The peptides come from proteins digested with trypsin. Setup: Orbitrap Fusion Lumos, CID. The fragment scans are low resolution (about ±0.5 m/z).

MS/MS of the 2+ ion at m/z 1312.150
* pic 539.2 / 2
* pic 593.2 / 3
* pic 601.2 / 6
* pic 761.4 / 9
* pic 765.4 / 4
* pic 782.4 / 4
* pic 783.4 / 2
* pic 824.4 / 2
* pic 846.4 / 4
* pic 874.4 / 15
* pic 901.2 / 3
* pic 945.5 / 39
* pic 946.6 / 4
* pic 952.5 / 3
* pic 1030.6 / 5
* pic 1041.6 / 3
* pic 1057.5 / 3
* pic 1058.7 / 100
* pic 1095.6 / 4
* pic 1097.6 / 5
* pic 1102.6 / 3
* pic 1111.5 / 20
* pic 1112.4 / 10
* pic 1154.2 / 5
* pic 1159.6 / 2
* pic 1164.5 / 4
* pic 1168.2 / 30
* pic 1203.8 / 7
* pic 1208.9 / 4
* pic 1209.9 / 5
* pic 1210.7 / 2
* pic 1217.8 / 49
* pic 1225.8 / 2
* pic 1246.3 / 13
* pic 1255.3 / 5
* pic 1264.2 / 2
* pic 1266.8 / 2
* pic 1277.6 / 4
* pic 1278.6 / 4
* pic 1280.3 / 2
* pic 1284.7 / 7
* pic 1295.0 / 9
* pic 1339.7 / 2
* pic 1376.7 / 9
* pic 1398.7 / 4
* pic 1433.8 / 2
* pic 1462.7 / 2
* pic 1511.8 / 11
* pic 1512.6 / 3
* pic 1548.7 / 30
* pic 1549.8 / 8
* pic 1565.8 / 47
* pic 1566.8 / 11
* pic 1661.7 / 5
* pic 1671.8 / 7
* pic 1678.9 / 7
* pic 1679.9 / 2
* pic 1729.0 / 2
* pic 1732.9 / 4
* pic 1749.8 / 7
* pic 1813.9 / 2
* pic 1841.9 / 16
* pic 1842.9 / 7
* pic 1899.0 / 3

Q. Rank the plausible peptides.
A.
1) [TMT6plex]-NQEC[Carbamidomethyl]IALPENIC[Carbamidomethyl]GIGWHLVGN - 99%

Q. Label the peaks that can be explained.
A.
539.2  y5
601.2  b3
761.4  b4
765.4  y7-NH3
782.4  y7
846.4  a5
874.4  b5
945.5  b6
946.6  b6 iso1
952.5  y9
1030.6  a7
1041.6  b7-NH3
1058.7  b7
1095.6  y10-NH3
1111.5  b17++
1168.2  b18++
1217.8  b19++
1246.3  b20++
1266.8  b9-H2O
1284.7  b9
1339.7  y12
1398.7  b10
1511.8  b11
1512.6  b11 iso1
1548.7  y14-NH3
1549.8  y14-NH3 iso1
1565.8  y14
1566.8  y14 iso1
1671.8  b12
1678.9  y15
1679.9  y15 iso1
1729.0  b13
1732.9  y16-NH3
1749.8  y16
1813.9  a14
1841.9  b14
1842.9  b14 iso1
1899.0  b15

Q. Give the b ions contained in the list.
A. b3, b4, b5, b6, b7, b9, b10, b11, b12, b13, b14, b15, b17, b18, b19 and b20.